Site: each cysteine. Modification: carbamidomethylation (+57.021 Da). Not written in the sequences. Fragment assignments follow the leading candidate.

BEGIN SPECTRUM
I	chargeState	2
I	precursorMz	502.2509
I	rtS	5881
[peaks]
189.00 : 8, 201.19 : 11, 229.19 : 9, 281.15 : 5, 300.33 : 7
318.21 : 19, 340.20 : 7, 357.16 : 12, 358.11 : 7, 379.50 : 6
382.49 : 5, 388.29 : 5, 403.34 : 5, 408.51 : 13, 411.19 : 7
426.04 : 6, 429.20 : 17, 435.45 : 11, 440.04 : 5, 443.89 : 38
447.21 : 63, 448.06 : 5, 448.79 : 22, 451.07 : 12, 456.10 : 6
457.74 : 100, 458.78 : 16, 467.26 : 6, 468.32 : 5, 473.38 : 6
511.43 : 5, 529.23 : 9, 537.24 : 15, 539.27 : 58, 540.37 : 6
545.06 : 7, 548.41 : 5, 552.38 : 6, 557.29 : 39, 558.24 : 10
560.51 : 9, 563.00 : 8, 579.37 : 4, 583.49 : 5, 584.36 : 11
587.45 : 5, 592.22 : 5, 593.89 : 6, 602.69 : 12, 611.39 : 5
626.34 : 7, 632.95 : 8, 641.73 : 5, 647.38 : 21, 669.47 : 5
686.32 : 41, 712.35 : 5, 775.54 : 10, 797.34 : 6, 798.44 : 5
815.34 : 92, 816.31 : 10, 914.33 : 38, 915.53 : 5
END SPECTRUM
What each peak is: 189.00 y2 +VA, 318.21 y3 +E, 447.21 y4 +E, 647.38 y6 +SI, 229.19 b2 +DL, 357.16 b3 +Q, 557.29 b5 +SI, 686.32 b6 +E, 815.34 b7 +E, 914.33 b8 +V, 429.20 y4-H2O, 340.20 b3-NH3, 539.27 b5-H2O, 797.34 b7-H2O, 201.19 a2, 448.06 y4 isotope, 558.24 b5 isotope, 816.31 b7 isotope
Suggested sequence: DLQSIEEVA
Certainty: 99%
Competing matches: nothing close
Modified residues: none; Monoisotopic mass: 1002.4870 Da; Precursor mass error: +0.3 ppm; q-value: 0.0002; From protein: Actin-depolymerizing factor gmf1 (gmf1, O13808); Protein's organism: Schizosaccharomyces pombe; Neutral mass: 1002.487 Da

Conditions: The biological material was derived from Schizosaccharomyces pombe OY26. Recorded for this sample: strain: oy26; material: whole cell lysate; extract: in-gel digest with AspN. Digestion was done with Asp-N. Precursors were fragmented using CID; instrument: LTQ Orbitrap Elite. MS2 resolution: low (0.5 m/z tolerance).